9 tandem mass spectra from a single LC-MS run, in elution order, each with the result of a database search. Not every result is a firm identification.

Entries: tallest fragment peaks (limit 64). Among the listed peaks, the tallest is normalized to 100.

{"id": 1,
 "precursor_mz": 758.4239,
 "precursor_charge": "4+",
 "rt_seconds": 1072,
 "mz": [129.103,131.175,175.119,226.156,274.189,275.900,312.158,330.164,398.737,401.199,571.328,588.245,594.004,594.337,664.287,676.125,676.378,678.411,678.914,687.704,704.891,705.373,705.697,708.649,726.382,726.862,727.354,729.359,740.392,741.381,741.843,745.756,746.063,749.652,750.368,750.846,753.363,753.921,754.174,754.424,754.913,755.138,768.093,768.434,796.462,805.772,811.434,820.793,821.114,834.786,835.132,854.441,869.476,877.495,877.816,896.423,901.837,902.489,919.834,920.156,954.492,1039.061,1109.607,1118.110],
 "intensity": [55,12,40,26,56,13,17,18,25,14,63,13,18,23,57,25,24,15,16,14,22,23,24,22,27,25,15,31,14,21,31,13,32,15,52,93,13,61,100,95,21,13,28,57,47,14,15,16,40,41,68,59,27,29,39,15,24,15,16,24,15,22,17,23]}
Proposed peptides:
#1 ESIAKAEPKPAEVRESIAKAEPKPAEVR, probable
Elemental formula: C132H224N38O43 | Monoisotopic mass: 3029.6509 Da | Source protein: Beta-defensin antibiotic antimicrobial defensin beta signal defensin bd-32 defb-32 (DEACI_2519, A0A8S0W8J0) | Precursor neutral mass: 3029.666 Da | Residues the ladder does not order: E1-I3, A6-E7, P8-K9, P10-E12, V13-R14, E15-E21, P22-K23, P24-E26
Annotated peaks: y1 (175.119) | y2 (274.189) | b3-H2O (312.158) | b3 (330.164) | y7²⁺ (398.737) | b4 (401.199) | y5 (571.328) | y16³⁺ (594.004) | y16³⁺ 13C (594.337) | y25⁴⁺ (676.125) | y25⁴⁺ 13C (676.378) | b14²⁺ (753.921) | p-NH3⁴⁺ (754.174) | y14-NH3²⁺ (754.424) | y21³⁺ (768.093) | y21³⁺ 13C (768.434) | y7 (796.462) | b23³⁺ (820.793) | y23³⁺ (834.786) | y24³⁺ (877.495) | b26³⁺ (919.834) | y19²⁺ (1039.061) | b21-NH3²⁺ (1109.607) | b21²⁺ (1118.110)

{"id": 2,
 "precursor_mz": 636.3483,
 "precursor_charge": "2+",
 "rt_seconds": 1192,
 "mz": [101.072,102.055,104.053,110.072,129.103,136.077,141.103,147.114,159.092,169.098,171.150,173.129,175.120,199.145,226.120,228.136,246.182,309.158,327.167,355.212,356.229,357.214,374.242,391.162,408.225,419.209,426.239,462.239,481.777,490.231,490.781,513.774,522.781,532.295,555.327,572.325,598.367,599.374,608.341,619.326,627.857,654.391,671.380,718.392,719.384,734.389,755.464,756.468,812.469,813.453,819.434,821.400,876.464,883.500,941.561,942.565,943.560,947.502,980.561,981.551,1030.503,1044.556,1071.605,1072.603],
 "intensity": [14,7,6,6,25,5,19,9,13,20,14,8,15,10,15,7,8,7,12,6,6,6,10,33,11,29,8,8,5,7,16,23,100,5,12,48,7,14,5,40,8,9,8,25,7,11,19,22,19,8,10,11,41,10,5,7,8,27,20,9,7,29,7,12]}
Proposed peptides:
#1 GGIPAGTVSIPM(+15.99)R, secure
Elemental formula: C54H94N16O17S | Monoisotopic mass: 1270.6704 Da | Source protein: Peptidase M42, domain 2 (DEACI_2553, A0A8S0VXG9) | Precursor neutral mass: 1270.682 Da | Residues the ladder does not order: G1-I3, G6-T7, P11-M12
Annotated peaks: imm. M (104.053) | y1 (175.120) | int. PAG (226.120) | b3 (228.136) | int. PAGT (327.167) | y3-CH4SO (355.212) | y3 (419.209) | int. PAGTV (426.239) | y10-CH4SO²⁺ (490.781) | y10-H2O²⁺ (513.774) | y10²⁺ (522.781) | y4 (532.295) | y5-CH4SO (555.327) | y5 (619.326) | y6 (718.392) | y8-CH4SO (812.469) | y8 (876.464) | y9-CH4SO (883.500) | y9 (947.502) | y10-CH4SO (980.561) | y10 (1044.556)

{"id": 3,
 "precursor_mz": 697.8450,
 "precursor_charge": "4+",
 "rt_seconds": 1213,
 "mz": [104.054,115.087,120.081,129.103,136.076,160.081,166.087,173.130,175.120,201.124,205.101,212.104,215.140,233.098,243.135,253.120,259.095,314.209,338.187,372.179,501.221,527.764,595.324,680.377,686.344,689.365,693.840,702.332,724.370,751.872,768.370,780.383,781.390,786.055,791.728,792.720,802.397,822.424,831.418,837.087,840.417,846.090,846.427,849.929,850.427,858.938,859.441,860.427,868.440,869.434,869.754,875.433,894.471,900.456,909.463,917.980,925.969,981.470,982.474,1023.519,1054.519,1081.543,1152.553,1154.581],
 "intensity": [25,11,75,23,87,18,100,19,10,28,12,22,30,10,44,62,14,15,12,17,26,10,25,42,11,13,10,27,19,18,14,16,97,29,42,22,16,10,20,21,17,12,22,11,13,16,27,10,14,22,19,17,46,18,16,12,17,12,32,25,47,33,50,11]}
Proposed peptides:
#1 MTAAGLRESHPHDVTITKESPNYSF, probable
Elemental formula: C121H186N34O40S | Monoisotopic mass: 2787.3286 Da | Source protein: Inosine-5'-monophosphate dehydrogenase (guaB, A0A8S0VY11) | Precursor neutral mass: 2787.351 Da | Residues the ladder does not order: M1-T2, A3-H10, P11-D13, K18-S20, P21-N22
Annotated peaks: imm. M (104.054) | imm. F (120.081) | imm. Y (136.076) | y1 (166.087) | a2 (205.101) | b2 (233.098) | y2 (253.120) | int. VTI (314.209) | b10²⁺ (527.764) | b13²⁺ (702.332) | b14²⁺ (751.872) | b22³⁺ (791.728) | b15²⁺ (802.397) | b23³⁺ (846.090) | b23³⁺ 13C (846.427) | b16-H2O²⁺ (849.929) | b16-NH3²⁺ (850.427) | b16²⁺ (858.938) | b16²⁺ 13C (859.441) | b17-H2O²⁺ (900.456) | b17²⁺ (909.463) | b10 (1054.519) | b20²⁺ (1081.543)
Probable second peptide in the scan: IEEELGESAVYR, 2+, precursor 697.84. Ions: y1 (175.120) | b2 (243.135) | y2 (338.187) | b3 (372.179) | b4 (501.221) | y5 (595.324) | y6 (724.370) | y7 (781.390) | y8 (894.471) | y9 (1023.519)

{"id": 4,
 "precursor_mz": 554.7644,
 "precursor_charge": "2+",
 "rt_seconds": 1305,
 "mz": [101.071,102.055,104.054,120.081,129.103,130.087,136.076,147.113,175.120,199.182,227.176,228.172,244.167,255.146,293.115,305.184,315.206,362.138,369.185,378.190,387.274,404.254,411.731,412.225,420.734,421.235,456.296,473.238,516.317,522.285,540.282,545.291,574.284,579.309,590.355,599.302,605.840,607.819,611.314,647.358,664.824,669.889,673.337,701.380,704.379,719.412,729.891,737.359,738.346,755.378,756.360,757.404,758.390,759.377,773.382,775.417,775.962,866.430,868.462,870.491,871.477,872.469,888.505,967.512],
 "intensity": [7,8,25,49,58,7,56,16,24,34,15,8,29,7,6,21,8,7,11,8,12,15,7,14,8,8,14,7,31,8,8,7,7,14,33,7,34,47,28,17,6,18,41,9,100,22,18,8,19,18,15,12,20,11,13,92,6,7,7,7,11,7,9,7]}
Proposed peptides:
#1 (-17.03)-QDYESVVGTK, probable
Elemental formula: C48H73N11O19 | Monoisotopic mass: 1107.5084 Da | Source protein: Sulfate adenylyltransferase (sat, A0A8S0WL52) | Precursor neutral mass: 1107.514 Da | Residues the ladder does not order: Q1-E4, S5-V6, G8-T9
Annotated peaks: imm. Q (101.071) | imm. E (102.055) | y1-H2O (129.103) | y1-NH3 (130.087) | imm. Y (136.076) | y1 (147.113) | y3 (305.184) | a3 (362.138) | y4 (404.254) | y6 (590.355) | y7-H2O (701.380)
Probable second peptide in the scan: QATKDAGTIAGMEVLR, 3+, precursor 554.30. Ions: y1 (175.120) | y3 (387.274) | y4 (516.317) | y5 (647.358) | y6 (704.379) | b8 (773.382) | y7 (775.417)

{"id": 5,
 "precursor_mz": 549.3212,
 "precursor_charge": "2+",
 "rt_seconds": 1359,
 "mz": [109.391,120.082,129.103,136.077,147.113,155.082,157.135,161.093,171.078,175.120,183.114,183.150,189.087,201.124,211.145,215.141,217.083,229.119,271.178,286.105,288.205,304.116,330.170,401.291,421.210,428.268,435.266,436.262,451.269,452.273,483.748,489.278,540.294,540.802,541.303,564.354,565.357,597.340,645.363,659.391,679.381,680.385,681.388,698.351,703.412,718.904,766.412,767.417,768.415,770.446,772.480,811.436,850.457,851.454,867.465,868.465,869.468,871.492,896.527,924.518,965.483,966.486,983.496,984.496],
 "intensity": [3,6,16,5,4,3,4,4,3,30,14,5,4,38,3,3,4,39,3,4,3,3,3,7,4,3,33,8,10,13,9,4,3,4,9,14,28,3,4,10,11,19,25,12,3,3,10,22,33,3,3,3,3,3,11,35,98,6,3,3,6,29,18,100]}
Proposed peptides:
#1 DLPLGIKGER, secure
Elemental formula: C48H84N14O15 | Monoisotopic mass: 1096.6241 Da | Precursor neutral mass: 1096.628 Da | Residues the ladder does not order: D1-L2, G5-I6, K7-E9
Annotated peaks: y1 (175.120) | a2 (201.124) | b2 (229.119) | y8²⁺ (435.266) | y4 (489.278) | p-NH3²⁺ (540.802) | y6 (659.391) | y7 (772.480)
Probable second peptide in the scan: IDTSDIYIR, 2+, precursor 548.29. Ions: y2 (288.205) | b3 (330.170) | y3 (451.269) | y4 (564.354) | y5 (679.381) | y6 (766.412) | y7 (867.465)

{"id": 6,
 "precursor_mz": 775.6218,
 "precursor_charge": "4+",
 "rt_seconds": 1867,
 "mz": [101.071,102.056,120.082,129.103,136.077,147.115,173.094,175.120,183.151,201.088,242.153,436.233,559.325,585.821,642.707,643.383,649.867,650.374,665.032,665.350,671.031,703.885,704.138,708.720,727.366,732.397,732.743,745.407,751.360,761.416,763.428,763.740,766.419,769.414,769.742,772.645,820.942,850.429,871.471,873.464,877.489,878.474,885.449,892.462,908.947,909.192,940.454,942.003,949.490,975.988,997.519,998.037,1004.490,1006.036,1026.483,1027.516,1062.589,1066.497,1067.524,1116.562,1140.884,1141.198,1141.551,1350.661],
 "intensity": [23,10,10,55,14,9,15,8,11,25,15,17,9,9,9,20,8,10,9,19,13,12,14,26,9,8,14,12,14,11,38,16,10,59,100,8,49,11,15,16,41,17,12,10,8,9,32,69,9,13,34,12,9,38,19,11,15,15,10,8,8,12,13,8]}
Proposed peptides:
#1 ATFKDGMVTDVGGINDQSFNEGAWNGLQK, probable
Elemental formula: C134H203N37O46S | Monoisotopic mass: 3098.4404 Da | Source protein: Basic membrane protein (DEACI_0588, A0A8S0XX55) | Precursor neutral mass: 3098.458 Da | Residues the ladder does not order: A1-T2, F3-M7, T9-D10, V11-Q17, S18-F19, N20-E21, G22-A23, N25-Q28
Annotated peaks: imm. Q (101.071) | imm. E (102.056) | imm. F (120.082) | y1-H2O (129.103) | y1 (147.115) | b2 (173.094) | y5 (559.325) | y6 (745.407) | b7 (751.360) | b8 (850.429) | y8 (873.464) | b10 (1066.497) | y10 (1116.562) | y12 (1350.661)

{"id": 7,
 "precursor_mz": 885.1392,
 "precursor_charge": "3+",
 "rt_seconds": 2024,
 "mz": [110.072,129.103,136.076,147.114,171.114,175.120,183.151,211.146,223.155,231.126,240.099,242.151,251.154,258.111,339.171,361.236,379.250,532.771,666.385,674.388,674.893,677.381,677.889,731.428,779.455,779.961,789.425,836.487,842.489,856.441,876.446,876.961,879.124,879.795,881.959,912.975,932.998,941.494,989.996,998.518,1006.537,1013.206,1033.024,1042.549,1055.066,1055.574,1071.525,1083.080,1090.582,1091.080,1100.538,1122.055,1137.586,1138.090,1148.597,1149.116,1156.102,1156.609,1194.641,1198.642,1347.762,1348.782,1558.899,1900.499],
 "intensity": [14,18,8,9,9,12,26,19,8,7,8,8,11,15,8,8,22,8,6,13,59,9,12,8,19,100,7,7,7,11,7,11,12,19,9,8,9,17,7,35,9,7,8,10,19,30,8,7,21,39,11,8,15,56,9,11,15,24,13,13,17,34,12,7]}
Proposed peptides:
#1 LGATMALNGLQDDLRPAVLNATENR, probable
Elemental formula: C111H189N35O38S | Monoisotopic mass: 2652.3653 Da | Source protein: Alcohol dehydrogenase GroES-like domain protein (DEACI_1548, A0A8S0Y2J5) | Precursor neutral mass: 2652.396 Da | Residues the ladder does not order: L1-G2, Q11-D13, L14-N24
Annotated peaks: b2 (171.114) | y1 (175.120) | b3 (242.151) | y12²⁺ (677.381) | y12²⁺ 13C (677.889) | y15²⁺ (856.441) | p-H2O³⁺ (879.124) | y16²⁺ (912.975) | y17²⁺ (941.494) | y18-NH3²⁺ (989.996) | y18²⁺ (998.518) | y19²⁺ (1055.066) | y19²⁺ 13C (1055.574) | y20²⁺ (1090.582) | y20²⁺ 13C (1091.080) | y21²⁺ (1156.102) | y21²⁺ 13C (1156.609)

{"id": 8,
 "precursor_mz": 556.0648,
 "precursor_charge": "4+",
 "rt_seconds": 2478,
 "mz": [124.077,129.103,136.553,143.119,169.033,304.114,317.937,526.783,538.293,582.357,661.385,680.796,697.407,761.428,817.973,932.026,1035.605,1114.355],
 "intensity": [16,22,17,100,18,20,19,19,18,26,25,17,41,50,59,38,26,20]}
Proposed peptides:
#1 GISTDILEASAKAYLNALSKR, probable
Elemental formula: C97H165N27O32 | Monoisotopic mass: 2220.2114 Da | Source protein: 2-isopropylmalate synthase (leuA, A0A8S0XXB5) | Precursor neutral mass: 2220.230 Da | Residues the ladder does not order: G1-T4, D5-I6, E8-A9, S10-A11, A13-R21
Annotated peaks: a2 (143.119) | int. STD (304.114) | y10²⁺ (582.357) | y12²⁺ (661.385) | y14²⁺ (761.428) | y15²⁺ (817.973) | y17²⁺ (932.026) | y9 (1035.605)

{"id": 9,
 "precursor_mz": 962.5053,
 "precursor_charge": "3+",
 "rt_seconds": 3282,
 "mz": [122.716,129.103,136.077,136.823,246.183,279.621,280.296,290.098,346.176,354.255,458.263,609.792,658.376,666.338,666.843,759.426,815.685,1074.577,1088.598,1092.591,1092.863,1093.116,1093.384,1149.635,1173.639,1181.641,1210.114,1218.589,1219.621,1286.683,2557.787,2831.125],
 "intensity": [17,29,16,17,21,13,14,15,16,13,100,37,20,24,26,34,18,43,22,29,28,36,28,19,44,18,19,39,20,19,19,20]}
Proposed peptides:
#1 SNFKGGSSGELATIYSIVDSLTSLPDVK, uncertain
Precursor neutral mass: 2884.494 Da
Annotated peaks: y1-H2O (129.103) | imm. Y (136.077) | y2 (246.183) | y4 (458.263) | b13-H2O²⁺ (609.792) | y6 (658.376) | b14-H2O²⁺ (666.338) | b14-H2O²⁺ 13C (666.843) | y7 (759.426) | y10 (1074.577) | y11 (1173.639) | b13-H2O (1218.589)

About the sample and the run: Derived from Acididesulfobacillus acetoxydans. The digestion used trypsin. Recorded with HCD fragmentation (instrument: Orbitrap Exploris 480).